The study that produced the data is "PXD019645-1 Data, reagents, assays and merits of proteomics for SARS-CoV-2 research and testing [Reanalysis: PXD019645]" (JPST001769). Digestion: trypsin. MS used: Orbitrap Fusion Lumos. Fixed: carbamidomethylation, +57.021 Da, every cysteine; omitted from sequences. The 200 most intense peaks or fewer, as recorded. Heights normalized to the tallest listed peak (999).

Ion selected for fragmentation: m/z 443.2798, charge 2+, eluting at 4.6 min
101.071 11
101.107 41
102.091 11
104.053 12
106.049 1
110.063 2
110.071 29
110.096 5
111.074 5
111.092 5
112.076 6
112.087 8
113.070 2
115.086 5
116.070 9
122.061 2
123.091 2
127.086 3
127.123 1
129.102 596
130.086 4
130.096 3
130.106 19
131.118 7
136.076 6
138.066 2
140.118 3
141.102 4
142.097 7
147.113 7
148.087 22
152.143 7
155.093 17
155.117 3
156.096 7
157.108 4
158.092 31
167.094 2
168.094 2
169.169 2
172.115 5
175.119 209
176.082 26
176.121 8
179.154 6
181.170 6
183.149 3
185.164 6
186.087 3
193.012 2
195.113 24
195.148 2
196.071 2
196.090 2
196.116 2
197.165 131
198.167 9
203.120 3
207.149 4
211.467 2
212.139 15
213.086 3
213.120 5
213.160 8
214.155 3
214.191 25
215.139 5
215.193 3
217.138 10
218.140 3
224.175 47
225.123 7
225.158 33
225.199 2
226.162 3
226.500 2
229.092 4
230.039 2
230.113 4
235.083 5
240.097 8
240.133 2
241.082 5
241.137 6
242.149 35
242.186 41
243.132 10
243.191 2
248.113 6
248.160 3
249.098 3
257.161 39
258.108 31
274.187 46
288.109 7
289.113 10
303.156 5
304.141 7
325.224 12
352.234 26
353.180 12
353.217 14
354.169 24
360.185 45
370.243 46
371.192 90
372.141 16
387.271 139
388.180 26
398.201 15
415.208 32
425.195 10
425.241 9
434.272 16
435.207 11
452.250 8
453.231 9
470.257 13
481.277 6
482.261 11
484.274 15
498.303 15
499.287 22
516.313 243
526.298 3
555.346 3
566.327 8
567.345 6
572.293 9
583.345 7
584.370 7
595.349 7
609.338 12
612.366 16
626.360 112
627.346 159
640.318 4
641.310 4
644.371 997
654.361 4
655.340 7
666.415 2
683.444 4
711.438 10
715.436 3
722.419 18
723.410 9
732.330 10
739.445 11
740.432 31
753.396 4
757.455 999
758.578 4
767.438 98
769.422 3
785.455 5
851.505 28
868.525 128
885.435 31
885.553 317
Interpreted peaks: 757.455 = y6 | 644.371 = y5 | 885.553 = prec | 516.313 = y4 | 175.119 = y1 | 627.346 = y5-17 | 387.271 = y3 | 626.360 = y5-18 | 371.192 = internal LQE | 224.175 = b2-18 | 370.243 = b3 | 274.187 = y2 | 242.186 = b2 | 101.107 = a1 | 257.161 = y2-17 | 242.149 = internal LQ | 225.158 = b2-17 | 158.092 = y1-17 | 258.108 = internal QE | 740.432 = y6-17 | 352.234 = b3-18 | 214.191 = a2 | 499.287 = b4 | 434.272 = prec-18^2+ | 612.366 = b5 | 484.274 = internal LQEL | 498.303 = y4-18 | 353.217 = b3-17 | 470.257 = internal QELV | 353.180 = internal LQE-18 | 482.261 = b4-17 | 101.071 = immonium Q | 739.445 = y6-18 | 711.438 = b6 | 243.132 = internal EL | 112.087 = immonium R-17 | 176.121 = y1 iso1 | 213.160 = internal LV | 240.097 = internal QE-18 | 225.123 = internal EL-18 | 595.349 = b5-17 | 185.164 = internal LV-28 | 481.277 = b4-18 | 215.139 = internal EL-28 | 157.108 = y1-18 | 683.444 = a6 | 230.113 = internal QE-28 | 226.162 = b2-17 iso1 | 214.155 = internal LQ-28 | 215.193 = a2 iso1 | 243.191 = b2 iso1
Best hit: KLQELVR (99%)
Chemical formula: C39H72N12O11
Calculated monoisotopic mass: 884.5444 Da
Mass error: +0.8 ppm
Explained intensity: 69%
Bonds covered: 6 of 6
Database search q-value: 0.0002
Order taken from the database: none